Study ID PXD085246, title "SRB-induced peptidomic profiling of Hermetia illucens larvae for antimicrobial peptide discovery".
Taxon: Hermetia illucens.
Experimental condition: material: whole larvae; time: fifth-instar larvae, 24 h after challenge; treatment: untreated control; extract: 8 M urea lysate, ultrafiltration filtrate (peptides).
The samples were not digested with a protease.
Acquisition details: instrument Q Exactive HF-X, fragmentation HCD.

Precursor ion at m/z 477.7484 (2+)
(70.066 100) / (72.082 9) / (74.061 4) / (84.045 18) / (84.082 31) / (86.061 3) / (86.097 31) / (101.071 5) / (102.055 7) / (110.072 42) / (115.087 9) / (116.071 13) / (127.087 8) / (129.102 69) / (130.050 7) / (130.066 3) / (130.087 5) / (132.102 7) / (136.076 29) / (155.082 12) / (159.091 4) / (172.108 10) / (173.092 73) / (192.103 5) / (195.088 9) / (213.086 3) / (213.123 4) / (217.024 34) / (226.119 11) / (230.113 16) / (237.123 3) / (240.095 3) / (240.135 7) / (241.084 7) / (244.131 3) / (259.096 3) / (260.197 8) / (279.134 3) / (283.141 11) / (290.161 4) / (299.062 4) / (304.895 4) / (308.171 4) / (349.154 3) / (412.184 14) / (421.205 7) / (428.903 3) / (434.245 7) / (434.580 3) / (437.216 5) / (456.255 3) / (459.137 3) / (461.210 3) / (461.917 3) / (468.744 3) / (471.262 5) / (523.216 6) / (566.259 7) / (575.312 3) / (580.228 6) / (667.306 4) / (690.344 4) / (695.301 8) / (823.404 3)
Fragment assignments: 132.102 -> y1, 260.197 -> y2, 195.088 -> b2, 308.171 -> b3, 437.216 -> b4, 566.259 -> b5, 695.301 -> b6, 823.404 -> b7, 290.161 -> b3-H2O, 667.306 -> a6, 468.744 -> p-H2O^2, 84.045 -> imm E-H2O, 84.082 -> imm K-NH3, 86.097 -> imm L/I, 102.055 -> imm E, 110.072 -> imm H
Top hit: HGLEEEKL [99%]
Chemical formula: C41H67N11O15; Calculated monoisotopic mass: 953.4818 Da; Error: +0.5 ppm; Explained intensity: 25%; Backbone bonds with an ion: 6 of 7; Taxon: Hermetia illucens; Neutral mass: 953.482 Da